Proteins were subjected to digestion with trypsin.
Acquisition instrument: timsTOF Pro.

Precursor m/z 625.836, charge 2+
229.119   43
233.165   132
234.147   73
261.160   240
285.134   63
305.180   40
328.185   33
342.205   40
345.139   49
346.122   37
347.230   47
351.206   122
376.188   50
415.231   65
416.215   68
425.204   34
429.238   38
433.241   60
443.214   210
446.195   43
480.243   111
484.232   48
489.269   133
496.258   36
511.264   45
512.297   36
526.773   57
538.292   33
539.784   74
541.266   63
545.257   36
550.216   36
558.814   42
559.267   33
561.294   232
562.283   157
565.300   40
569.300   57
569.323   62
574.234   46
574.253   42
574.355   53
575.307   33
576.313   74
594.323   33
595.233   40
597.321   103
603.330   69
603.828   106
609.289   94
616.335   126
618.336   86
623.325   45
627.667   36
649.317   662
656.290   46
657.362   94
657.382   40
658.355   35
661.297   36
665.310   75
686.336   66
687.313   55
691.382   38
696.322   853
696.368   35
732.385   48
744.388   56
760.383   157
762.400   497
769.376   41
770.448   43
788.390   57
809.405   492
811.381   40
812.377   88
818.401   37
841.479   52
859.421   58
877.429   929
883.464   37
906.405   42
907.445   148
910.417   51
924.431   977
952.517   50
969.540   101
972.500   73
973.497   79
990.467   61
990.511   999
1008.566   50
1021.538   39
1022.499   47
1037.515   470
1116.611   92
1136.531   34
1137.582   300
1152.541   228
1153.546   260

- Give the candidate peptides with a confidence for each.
  IFLDLSEQTGK
Confidence: high, 99%

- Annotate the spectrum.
  233.165 a2, 261.160 b2, 305.180 y3, 342.205 int(LDL), 345.139 int(SEQ), 376.188 int(FLD), 415.231 y4-18, 416.215 y4-17, 429.238 int(LDLS), 433.241 y4, 489.269 b4, 545.257 y5-17, 562.283 y5, 569.300 y10^2, 649.317 y6, 744.388 y7-18, 762.400 y7, 859.421 y8-18, 877.429 y8, 972.500 y9-18, 973.497 y9-18 13C, 990.511 y9, 1137.582 y10